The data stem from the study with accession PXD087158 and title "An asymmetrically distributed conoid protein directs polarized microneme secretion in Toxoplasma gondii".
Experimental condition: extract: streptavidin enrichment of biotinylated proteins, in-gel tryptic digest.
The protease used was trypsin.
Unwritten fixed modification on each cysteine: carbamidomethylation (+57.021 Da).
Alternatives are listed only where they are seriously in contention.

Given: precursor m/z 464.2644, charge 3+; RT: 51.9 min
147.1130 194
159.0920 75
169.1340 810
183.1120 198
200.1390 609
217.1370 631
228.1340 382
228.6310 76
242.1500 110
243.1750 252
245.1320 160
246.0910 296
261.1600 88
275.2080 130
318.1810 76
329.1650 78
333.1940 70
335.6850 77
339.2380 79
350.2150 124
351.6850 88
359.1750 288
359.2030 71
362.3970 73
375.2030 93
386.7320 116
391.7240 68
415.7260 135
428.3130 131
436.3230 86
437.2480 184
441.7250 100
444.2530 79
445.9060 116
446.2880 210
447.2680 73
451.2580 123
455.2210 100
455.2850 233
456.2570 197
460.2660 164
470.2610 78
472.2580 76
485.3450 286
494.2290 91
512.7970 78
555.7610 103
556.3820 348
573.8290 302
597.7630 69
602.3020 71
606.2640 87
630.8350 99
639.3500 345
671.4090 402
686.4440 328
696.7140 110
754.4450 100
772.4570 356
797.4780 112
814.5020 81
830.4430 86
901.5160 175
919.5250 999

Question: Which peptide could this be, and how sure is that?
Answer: LMNIFTDAPLKK (high)

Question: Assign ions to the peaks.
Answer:
147.11	y1
275.21	y2
485.35	y4
243.18	y4++
556.38	y5
671.41	y6
772.46	y7
386.73	y7++
919.53	y8
460.27	y8++
573.83	y10++
639.35	y11++
245.13	b2
359.18	b3
472.26	b4
754.45	y7-H2O
901.52	y8-H2O
451.26	y8-H2O++
630.84	y11-NH3++
602.30	b5-NH3
217.14	a2
200.14	internal NI-CO
228.13	internal NI
246.09	internal MN
261.16	internal IF
339.24	internal PLK
375.20	internal NIF

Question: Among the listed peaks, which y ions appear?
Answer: y1, y2, y4, y5, y6, y7, y8, y10 and y11.

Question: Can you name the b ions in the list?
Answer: b2, b3 and b4.

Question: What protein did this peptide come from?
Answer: Phosphatidylinositol 3-and 4-kinase (TGME49_276170, S8F7T2), residues 103 to 114.